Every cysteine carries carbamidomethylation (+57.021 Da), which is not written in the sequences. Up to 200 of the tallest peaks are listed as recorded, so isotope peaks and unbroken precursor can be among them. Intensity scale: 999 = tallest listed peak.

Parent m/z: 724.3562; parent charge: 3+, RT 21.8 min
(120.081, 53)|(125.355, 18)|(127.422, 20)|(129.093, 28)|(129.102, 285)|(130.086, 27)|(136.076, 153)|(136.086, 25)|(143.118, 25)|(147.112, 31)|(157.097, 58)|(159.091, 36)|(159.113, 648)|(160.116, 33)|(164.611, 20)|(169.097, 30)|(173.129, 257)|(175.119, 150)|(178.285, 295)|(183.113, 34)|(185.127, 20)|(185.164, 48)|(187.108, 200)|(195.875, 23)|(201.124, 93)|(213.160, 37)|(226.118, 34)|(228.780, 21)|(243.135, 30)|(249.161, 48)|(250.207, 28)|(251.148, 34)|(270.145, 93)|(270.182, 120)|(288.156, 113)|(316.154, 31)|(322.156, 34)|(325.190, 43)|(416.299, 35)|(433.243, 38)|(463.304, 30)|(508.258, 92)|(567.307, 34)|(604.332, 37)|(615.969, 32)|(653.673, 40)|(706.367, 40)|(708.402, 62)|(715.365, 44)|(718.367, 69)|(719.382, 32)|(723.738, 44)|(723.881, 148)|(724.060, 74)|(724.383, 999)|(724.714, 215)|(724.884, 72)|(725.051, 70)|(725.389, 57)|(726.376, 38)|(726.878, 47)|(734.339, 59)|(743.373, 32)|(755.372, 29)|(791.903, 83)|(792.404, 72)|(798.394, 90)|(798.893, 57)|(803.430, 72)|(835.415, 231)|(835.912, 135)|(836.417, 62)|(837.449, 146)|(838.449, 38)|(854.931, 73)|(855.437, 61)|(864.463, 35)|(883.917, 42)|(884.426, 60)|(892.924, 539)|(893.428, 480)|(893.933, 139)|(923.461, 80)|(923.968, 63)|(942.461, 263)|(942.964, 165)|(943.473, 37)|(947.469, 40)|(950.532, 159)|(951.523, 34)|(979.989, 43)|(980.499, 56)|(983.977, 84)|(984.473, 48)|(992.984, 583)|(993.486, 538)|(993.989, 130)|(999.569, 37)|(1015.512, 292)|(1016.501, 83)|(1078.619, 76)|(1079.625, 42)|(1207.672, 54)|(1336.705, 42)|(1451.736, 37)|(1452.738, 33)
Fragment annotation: a2 at 159.113; y16 2+ at 992.984; y14 2+ at 892.924; y16 2+ 13C at 993.486; y14 2+ 13C at 893.428; y15 2+ at 942.461; int VT-CO at 173.129; y13 2+ at 835.415; b2 at 187.108; y15 2+ 13C at 942.964; y7 at 950.532; imm Y at 136.076; y1 at 175.119; y6 at 837.449; y14 2+ 13C2 at 893.933; y13 2+ 13C at 835.912; y16 2+ 13C2 at 993.989; b3 at 288.156; b3-H2O at 270.145; int VT at 201.124; y16-H2O 2+ at 983.977; y12 2+ at 791.903; y8 at 1078.619; y12 2+ 13C at 792.404; y5 at 708.402; y13 2+ 13C2 at 836.417; y14-H2O 2+ 13C at 884.426; y9 at 1207.672; y16-H2O 2+ 13C at 984.473; y11 2+ 13C at 726.878; y10 at 1336.705; y14-H2O 2+ at 883.917; y8 13C at 1079.625; y6 13C at 838.449; y11 2+ at 726.376; y9 2+ at 604.332; y15 2+ 13C2 at 943.473; y11 at 1451.736; y3 at 416.299; int VT-H2O at 183.113; a2 13C at 160.116; y11 13C at 1452.738; int IE at 243.135; b2-H2O at 169.097
Peptide: SVTVDSMDEEKIEEYLKR [secure, 99%]
Mods: none; Calculated mass: 2170.0464 Da; Share of listed intensity explained: 57%; Backbone bonds with an ion: 14 of 17; Source protein: General transcription factor IIE subunit 2 (Gtf2e2, Q9D902); Location: 223-240; Measured neutral mass: 2170.047 Da; Residues the ladder does not order: S1-V2, E14-Y15, L16-K17

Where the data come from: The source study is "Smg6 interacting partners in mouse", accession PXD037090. The sample comes from Mus musculus. Sample details: material: chromatoid body from testis; genotype: control (Smg6 floxed, Ngn3-Cre negative); extract: DDX4 immunoprecipitation (chromatoid body isolation). Protein digestion was performed with trypsin. Which instrument and fragmentation? LTQ Orbitrap Elite and HCD.